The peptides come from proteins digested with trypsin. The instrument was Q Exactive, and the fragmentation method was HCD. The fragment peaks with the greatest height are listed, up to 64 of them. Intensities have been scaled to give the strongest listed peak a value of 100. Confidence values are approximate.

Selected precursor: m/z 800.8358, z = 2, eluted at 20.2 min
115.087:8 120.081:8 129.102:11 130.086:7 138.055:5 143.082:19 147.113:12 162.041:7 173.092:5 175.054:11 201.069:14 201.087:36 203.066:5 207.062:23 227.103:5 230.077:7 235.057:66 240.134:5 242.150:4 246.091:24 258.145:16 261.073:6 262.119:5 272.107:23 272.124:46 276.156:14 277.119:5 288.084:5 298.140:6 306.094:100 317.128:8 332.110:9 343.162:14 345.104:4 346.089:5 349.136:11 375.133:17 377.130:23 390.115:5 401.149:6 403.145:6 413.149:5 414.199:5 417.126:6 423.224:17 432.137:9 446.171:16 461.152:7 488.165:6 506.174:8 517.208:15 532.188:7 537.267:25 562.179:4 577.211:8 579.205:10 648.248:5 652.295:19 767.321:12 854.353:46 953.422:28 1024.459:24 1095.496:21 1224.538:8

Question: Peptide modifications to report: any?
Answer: Modifications to report: none.

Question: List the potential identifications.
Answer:
1. MCAAEAAVSDDNFEK [confident, 99%]

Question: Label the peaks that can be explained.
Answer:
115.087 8 AA-CO internal
120.081 8 imm F
129.102 11 y1-H2O+
130.086 7 y1-NH3+
138.055 5 ?
143.082 19 AA internal
147.113 12 y1+
162.041 7 ?
173.092 5 AE-CO internal
175.054 11 CA internal
201.069 14 ?
201.087 36 AE internal
203.066 5 SD internal
207.062 23 a2+
227.103 5 ?
230.077 7 DN internal
235.057 66 b2+
240.134 5 ?
242.150 4 AAV internal
246.091 24 CAA internal
258.145 16 y2-H2O+
261.073 6 ?
262.119 5 NF internal
272.107 23 ?
272.124 46 AAE internal
276.156 14 y2+
277.119 5 FE internal
288.084 5 b3-H2O+
298.140 6 ?
306.094 100 b3+
317.128 8 ?
332.110 9 ?
343.162 14 AAEA internal
345.104 4 DDN internal
346.089 5 ?
349.136 11 a4+
375.133 17 CAAE internal
377.130 23 b4+
390.115 5 ?
401.149 6 ?
403.145 6 ?
413.149 5 ?
414.199 5 ?
417.126 6 ?
423.224 17 y3+
432.137 9 SDDN internal
446.171 16 ?
461.152 7 ?
488.165 6 b5-H2O+
506.174 8 b5+
517.208 15 ?
532.188 7 ?
537.267 25 y4+
562.179 4 ?
577.211 8 b6+
579.205 10 ?
648.248 5 b7+
652.295 19 y5+
767.321 12 y6+
854.353 46 y7+
953.422 28 y8+
1024.459 24 y9+
1095.496 21 y10+
1224.538 8 y11+

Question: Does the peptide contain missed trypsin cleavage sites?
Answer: Missed cleavages: none.

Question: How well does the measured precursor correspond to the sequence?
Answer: Compared with the calculated m/z (800.8345), the error amounts to +1.6 ppm.